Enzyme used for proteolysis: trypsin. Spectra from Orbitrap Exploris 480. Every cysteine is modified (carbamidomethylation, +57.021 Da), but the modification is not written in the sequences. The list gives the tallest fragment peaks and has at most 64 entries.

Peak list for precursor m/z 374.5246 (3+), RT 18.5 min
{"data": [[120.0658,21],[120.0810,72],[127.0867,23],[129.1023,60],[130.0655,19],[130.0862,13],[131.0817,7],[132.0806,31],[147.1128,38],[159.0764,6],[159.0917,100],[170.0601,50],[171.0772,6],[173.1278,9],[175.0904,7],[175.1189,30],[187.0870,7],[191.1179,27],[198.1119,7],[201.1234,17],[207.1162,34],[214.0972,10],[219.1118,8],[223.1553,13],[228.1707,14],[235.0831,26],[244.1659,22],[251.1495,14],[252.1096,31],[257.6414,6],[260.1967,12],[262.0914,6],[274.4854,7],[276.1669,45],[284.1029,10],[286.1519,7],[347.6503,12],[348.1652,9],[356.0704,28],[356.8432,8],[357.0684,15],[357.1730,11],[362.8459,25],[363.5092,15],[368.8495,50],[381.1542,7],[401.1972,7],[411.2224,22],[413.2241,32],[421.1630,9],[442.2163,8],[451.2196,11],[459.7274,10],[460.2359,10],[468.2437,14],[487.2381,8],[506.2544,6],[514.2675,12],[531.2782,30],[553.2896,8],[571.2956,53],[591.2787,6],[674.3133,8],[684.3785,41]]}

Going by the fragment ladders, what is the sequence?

With m/z 374.5246 and charge 3+, the precursor has a neutral mass of 1120.552 Da.

y fragments, read from the C-terminus, starting with one water and one proton (19.018):
y1 175.1189: +156.1011 = R
y2 276.1669: +101.0480 = T
y3 413.2241: +137.0572 = H
y4 514.2675: +101.0434 = T
y5 571.2956: +57.0281 = G
y6 684.3785: +113.0829 = L/I
Step from the last y ion to MH+: 437.18 = residues not identified by this step

These steps get as far as [gap 437.18]LGTHTR, leaving the gaps open. L stands for leucine or isoleucine, which have the same mass.

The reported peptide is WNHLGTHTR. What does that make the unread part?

437.18 = WNH (calculated 437.181)
The whole peptide comes to 1120.553 Da, against 1120.552 measured.

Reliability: 99%
Fragment assignments: immonium W at 159.0917, y1 at 175.1189, y3-H2O²⁺ at 198.1119, y3²⁺ at 207.1162, y4²⁺ at 257.6414, y7³⁺ at 274.4854, y2 at 276.1669, b2-NH3 at 284.1029, y5²⁺ at 286.1519, prec-NH3³⁺ at 368.8495, y7²⁺ at 411.2224, y3 at 413.2241, b3-NH3 at 421.1630, y8-NH3²⁺ at 459.7274, y8²⁺ at 468.2437, y4 at 514.2675, y5-H2O at 553.2896, y5 at 571.2956, y6 at 684.3785